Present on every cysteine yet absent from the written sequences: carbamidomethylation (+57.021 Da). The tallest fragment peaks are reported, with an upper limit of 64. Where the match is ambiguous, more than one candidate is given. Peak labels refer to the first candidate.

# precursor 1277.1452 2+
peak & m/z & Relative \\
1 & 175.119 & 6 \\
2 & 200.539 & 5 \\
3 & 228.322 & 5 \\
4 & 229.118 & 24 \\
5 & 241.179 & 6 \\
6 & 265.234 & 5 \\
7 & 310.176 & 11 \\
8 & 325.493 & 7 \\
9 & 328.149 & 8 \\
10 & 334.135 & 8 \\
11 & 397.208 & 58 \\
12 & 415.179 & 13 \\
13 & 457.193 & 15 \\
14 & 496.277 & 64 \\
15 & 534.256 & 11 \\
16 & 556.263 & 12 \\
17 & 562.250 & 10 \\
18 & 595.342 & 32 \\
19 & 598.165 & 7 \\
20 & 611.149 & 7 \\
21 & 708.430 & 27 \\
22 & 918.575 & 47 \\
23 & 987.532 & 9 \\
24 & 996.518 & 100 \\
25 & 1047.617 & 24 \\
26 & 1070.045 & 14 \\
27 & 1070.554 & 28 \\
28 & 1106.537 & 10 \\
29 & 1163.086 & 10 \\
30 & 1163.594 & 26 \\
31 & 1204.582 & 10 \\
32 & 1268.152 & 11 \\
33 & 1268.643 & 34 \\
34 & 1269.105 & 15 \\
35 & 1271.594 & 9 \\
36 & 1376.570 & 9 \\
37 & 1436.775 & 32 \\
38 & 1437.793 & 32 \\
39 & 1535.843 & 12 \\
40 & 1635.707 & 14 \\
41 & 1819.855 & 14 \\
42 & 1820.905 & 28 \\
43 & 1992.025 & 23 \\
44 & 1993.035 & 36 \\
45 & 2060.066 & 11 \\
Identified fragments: 310.18 y2 +YK, 397.21 y3 +S, 496.28 y4 +V, 595.34 y5 +V, 708.43 y6 +L, 918.58 y8 +PI, 1047.62 y9 +E, 1436.78 y12 +TCK, 1535.84 y13 +V, 1992.03 y17, 996.52 y17 2+, 1070.05 y18 2+ +F, 1163.09 y20 2+ +GE, 229.12 b2 +VE, 415.18 b4 +GE, 562.25 b5 +F, 1635.71 b14, 987.53 y17-H2O 2+, 534.26 a5, 1268.15 prec-H2O 2+, 1268.64 prec-NH3 2+, 328.15 PTE internal, 457.19 PTEE internal, 556.26 PTEEV internal, 1070.55 y18 2+ isotope, 1163.59 y20 2+ isotope, 1993.04 y17 isotope
First choice: VEGEFPTEEVTCKEPILVVSYK (99%)
Modified residues: only the fixed ones | Precursor mass error: +1.5 ppm | Share of listed intensity explained: 78% | Cleavages seen: 12 of 21 | Source protein: Pseudouridylate synthase RPUSD2 (RPUSD2, Q8IZ73)

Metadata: The sample was obtained from Homo sapiens. The digestion used trypsin. Fragmentation technique: HCD.